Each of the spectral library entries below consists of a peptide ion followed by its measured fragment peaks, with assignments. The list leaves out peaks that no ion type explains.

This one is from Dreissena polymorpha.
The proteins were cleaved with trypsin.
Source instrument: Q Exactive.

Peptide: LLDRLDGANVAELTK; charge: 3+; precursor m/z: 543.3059
Masse 129.103, Int. 100 y1-H2O
Masse 130.087, Int. 36 y1-NH3
Masse 147.113, Int. 54 y1
Masse 187.144, Int. 30 internal LT-CO
Masse 199.181, Int. 76 a2
Masse 201.087, Int. 23 internal AE
Masse 215.139, Int. 21 internal LT
Masse 230.151, Int. 21 y2-H2O
Masse 248.161, Int. 68 y2
Masse 361.245, Int. 33 y3
Masse 490.291, Int. 34 y4
Masse 561.326, Int. 87 y5
Masse 660.394, Int. 32 y6
Masse 701.371, Int. 32 y13²⁺
Masse 726.420, Int. 32 b6
Masse 757.911, Int. 21 y14²⁺
Masse 758.416, Int. 26 y14²⁺ isotope
Masse 774.433, Int. 20 y7
Masse 783.438, Int. 43 b7
Masse 826.477, Int. 21 a8
Masse 827.470, Int. 22 y8-H2O
Masse 854.475, Int. 48 b8
Masse 968.520, Int. 73 b9
Conf.: 99%

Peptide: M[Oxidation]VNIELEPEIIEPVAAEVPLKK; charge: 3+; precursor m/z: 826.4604
Masse 183.113, Int. 13 b2-CH4SO
Masse 197.128, Int. 22 internal PV
Masse 215.139, Int. 13 internal IE-CO
Masse 219.116, Int. 40 a2
Masse 227.103, Int. 42 internal EP
Masse 228.133, Int. 16 internal NI
Masse 243.134, Int. 21 internal IE
Masse 247.111, Int. 34 b2
Masse 339.239, Int. 16 internal PLK
Masse 340.187, Int. 26 internal LEP
Masse 361.152, Int. 24 b3
Masse 468.249, Int. 16 internal PVAAE
Masse 474.236, Int. 15 b4
Masse 485.343, Int. 60 y4
Masse 526.328, Int. 18 y10²⁺
Masse 567.312, Int. 15 internal PVAAEV
Masse 584.412, Int. 16 y5
Masse 603.282, Int. 15 b5
Masse 784.489, Int. 20 y7
Masse 845.405, Int. 44 b7
Masse 855.533, Int. 30 y8
Masse 1051.653, Int. 100 y10
Masse 1071.507, Int. 26 b9
Masse 1180.701, Int. 36 y11
Masse 1293.779, Int. 24 y12
Masse 1632.960, Int. 25 y15
Conf.: 99%

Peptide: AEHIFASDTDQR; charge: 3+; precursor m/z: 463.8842
Masse 102.055, Int. 11 imm(E)
Masse 110.072, Int. 43 imm(H)
Masse 120.081, Int. 47 imm(F)
Masse 175.119, Int. 64 y1
Masse 286.151, Int. 20 y2-NH3
Masse 303.177, Int. 100 y2
Masse 320.134, Int. 12 b3-H2O
Masse 338.145, Int. 51 b3
Masse 418.204, Int. 22 y3
Masse 451.230, Int. 20 b4
Masse 519.254, Int. 24 y4
Masse 598.299, Int. 13 b5
Masse 634.280, Int. 16 y5
Masse 721.310, Int. 14 y6
Conf.: 99%